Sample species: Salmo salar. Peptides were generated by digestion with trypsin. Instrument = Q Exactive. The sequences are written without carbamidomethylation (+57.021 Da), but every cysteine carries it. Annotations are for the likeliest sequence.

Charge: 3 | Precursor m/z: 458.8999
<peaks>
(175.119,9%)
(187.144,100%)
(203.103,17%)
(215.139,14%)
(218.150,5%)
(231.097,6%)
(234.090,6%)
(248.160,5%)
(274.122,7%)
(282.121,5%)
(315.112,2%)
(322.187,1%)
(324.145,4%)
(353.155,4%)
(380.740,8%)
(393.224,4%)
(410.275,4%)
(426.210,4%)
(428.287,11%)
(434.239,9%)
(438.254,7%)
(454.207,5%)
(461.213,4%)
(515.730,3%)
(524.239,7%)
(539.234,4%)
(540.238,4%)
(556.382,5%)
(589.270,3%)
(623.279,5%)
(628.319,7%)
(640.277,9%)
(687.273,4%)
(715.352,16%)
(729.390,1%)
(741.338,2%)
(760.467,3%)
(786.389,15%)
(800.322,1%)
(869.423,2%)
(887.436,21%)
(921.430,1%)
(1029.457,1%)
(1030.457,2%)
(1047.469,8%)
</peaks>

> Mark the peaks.
187.144 → a2
215.139 → b2
248.160 → y2
274.122 → internal-IC
282.121 → internal-SGH
324.145 → internal-HW
353.155 → internal-ASGH
434.239 → y3
524.239 → y9^2
628.319 → y5
715.352 → y6
786.389 → y7
869.423 → y8-18
887.436 → y8
1029.457 → y9-18
1030.457 → y9-18+i
1047.469 → y9

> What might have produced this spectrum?
TIICTASGHWTK
Probability correct: 99%
Runners-up: none in contention

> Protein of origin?
Beta-2-glycoprotein 1 (LOC106564885, A0A1S3L7B6), residues 65 to 76.

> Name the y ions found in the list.
y2, y3, y5, y6, y7, y8 and y9.